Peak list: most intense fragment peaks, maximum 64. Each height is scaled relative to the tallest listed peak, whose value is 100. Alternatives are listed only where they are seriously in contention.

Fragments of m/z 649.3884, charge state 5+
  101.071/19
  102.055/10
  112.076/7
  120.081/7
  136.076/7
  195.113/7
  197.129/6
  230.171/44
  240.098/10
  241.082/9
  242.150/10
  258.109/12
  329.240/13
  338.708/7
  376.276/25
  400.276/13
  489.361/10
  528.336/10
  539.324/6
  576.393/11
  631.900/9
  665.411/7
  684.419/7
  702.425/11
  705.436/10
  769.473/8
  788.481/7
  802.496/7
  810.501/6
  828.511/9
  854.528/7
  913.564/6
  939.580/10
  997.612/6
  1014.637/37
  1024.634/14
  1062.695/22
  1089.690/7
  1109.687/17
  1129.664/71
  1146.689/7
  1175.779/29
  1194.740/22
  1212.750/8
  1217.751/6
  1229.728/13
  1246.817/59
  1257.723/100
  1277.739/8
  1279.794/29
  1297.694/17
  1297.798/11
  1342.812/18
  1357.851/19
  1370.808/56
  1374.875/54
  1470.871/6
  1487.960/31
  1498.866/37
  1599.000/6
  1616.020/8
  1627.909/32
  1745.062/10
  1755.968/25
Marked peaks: b7 at 1257.723, b6 at 1129.664, y7 at 1246.817, b8 at 1370.808, y8 at 1374.875, intact tag at 230.171, b5 at 1014.637, b9 at 1498.866, b10 at 1627.909, y9 at 1487.960, y6 at 1175.779, b11 at 1755.968, y1 at 376.276, y5 at 1062.695, y8-NH3 at 1357.851, immonium Q at 101.071, a8 at 1342.812, b1 at 329.240, b2 at 400.276, a7 at 1229.728, internal-QE at 258.109, y3 at 576.393, b3 at 528.336, y11 at 1745.062, y4 at 705.436, internal-QL at 242.150, internal-QE-H2O at 240.098, immonium E at 102.055, y2 at 489.361, y10 at 1616.020, a9 at 1470.871, y10-NH3 at 1599.000, b5-NH3 at 997.612
Candidates:
- [+229.1629]-VAQEK[+229.1629]DQLQEQLQALK[+229.1629]ESLK[+229.1629] 0.99
Molecular formula: C132[13C]16H252N32[15N]4O43
Precursor mass error: -0.0 ppm
Share of listed intensity explained: 74%
Bond coverage: 18 of 19
Protein: Nuclear mitotic apparatus protein 1 (NUMA1, Q14980)
Taxon: Homo sapiens
Precursor neutral mass: 3241.906 Da

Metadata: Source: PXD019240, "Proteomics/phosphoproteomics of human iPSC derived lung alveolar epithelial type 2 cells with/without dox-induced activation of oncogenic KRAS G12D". Organism: Homo sapiens. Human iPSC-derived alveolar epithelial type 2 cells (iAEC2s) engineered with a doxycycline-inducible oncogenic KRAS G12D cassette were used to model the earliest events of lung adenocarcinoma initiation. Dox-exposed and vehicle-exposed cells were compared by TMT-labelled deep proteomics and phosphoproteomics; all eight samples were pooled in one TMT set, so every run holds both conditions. Conditions of this sample: strain: iPSC line with NKX2-1 GFP and SFTPC tdTomato reporters; material: iPSC-derived alveolar epithelial type 2 cells; genotype: doxycycline-inducible KRAS G12D in AAVS1; extract: whole proteome; tmt mix: doxycycline vs vehicle. Proteins were digested with trypsin. Note that the instrument was Q Exactive HF-X. Charge deconvolution was applied to those fragments whose charge was readable.